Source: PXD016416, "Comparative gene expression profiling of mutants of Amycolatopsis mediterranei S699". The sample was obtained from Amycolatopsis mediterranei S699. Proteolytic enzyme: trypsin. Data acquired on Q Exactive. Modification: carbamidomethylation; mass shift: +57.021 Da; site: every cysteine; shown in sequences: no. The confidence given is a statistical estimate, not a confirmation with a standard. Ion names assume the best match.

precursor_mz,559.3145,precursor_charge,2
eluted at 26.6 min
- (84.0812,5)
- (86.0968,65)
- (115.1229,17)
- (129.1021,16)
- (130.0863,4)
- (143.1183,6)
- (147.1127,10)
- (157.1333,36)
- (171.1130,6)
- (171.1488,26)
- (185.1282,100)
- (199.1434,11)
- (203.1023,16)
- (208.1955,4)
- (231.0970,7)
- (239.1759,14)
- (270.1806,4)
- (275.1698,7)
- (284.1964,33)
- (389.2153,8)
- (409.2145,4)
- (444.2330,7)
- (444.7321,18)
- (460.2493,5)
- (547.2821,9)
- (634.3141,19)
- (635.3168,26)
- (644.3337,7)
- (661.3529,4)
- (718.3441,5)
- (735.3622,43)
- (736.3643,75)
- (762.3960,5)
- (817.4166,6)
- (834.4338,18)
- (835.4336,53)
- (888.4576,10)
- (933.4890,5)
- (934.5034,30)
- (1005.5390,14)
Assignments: b2 = 185.1282; imm. L/I = 86.0968; y8 = 735.3622; a2 = 157.1333; b3 = 284.1964; int. VV-CO = 171.1488; y7 = 634.3141; y9 = 834.4338; y1-H2O = 129.1021; int. VV = 199.1434; y1 = 147.1127; y6 = 547.2821; y4 = 389.2153; y3 = 275.1698; int. AV = 171.1130; int. AV-CO = 143.1183; y5 = 460.2493; imm. K-NH3 = 84.0812; y1-NH3 = 130.0863; int. AVV = 270.1806
Match: IAVVTSSANGAK [99%]
PTMs: none; Molecular formula: C47H84N14O17; Theoretical neutral mass: 1116.6139 Da; Precursor mass error: +0.5 ppm; Cleavages seen: 9 of 11; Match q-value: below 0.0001; Protein: Beta-phosphoglucomutase (RAM_15150, A0A9R0U8D6); Residues: 132-143; Protein's organism: Amycolatopsis mediterranei; Precursor neutral mass: 1116.614 Da